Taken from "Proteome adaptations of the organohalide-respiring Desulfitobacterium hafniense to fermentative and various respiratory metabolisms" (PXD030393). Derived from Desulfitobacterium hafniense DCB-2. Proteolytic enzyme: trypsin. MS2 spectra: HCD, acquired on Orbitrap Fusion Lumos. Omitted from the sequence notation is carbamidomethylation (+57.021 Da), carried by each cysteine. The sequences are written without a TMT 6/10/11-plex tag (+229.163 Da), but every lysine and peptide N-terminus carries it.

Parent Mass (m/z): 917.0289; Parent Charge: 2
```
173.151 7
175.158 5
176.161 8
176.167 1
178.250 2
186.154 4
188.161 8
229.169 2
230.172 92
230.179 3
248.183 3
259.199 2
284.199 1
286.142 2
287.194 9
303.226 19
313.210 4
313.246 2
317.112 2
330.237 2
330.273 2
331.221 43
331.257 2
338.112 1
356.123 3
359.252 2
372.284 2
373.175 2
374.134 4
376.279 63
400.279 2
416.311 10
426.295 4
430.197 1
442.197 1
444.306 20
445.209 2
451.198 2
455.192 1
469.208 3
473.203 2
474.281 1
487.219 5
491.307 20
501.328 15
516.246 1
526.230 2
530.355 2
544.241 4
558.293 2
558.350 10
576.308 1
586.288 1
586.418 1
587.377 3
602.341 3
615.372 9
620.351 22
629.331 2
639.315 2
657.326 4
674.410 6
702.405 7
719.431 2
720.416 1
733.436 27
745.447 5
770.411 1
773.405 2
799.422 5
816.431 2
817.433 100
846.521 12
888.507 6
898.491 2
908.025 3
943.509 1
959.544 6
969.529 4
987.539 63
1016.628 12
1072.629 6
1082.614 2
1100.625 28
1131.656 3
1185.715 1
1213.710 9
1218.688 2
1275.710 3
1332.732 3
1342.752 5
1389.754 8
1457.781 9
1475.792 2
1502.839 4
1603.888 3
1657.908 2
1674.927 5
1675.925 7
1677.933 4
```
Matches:
1) TLGGGSDVAIIEDK, 99%
Calculated monoisotopic mass: 1832.0297 Da
Precursor mass error: +7.4 ppm
Explained intensity: 81%
Bonds covered: 12 of 13
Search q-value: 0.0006
Protein match: FAD linked oxidase domain protein (Dhaf_4383, B8FVI6)
Protein positions: 281-294
Species: Desulfitobacterium hafniense
Order not fixed by the main ion series: V8-A9
Peak assignments:
- 230.172: cleaved tag
- 284.199: internal-VAI
- 286.142: internal-DVA
- 303.226: a1
- 317.112: internal-GGSD
- 331.221: b1
- 359.252: y1-NH3
- 373.175: internal-SDVA
- 376.279: y1
- 416.311: a2
- 426.295: b2-H2O
- 444.306: b2
- 474.281: y2-NH3
- 491.307: y2
- 501.328: b3
- 530.355: a4
- 558.350: b4
- 587.377: a5
- 602.341: y3-H2O
- 615.372: b5
- 620.351: y3
- 674.410: a6
- 702.405: b6
- 733.436: y4
- 799.422: b7-H2O
- 817.433: b7
- 846.521: y5
- 898.491: b8-H2O
- 908.025: prec-H2O++
- 959.544: a9
- 969.529: b9-H2O
- 987.539: b9
- 1016.628: y7
- 1072.629: a10
- 1082.614: b10-H2O
- 1100.625: b10
- 1131.656: y8
- 1185.715: a11
- 1213.710: b11
- 1218.688: y9
- 1275.710: y10
- 1332.732: y11
- 1342.752: b12
- 1389.754: y12
- 1457.781: b13
- 1502.839: y13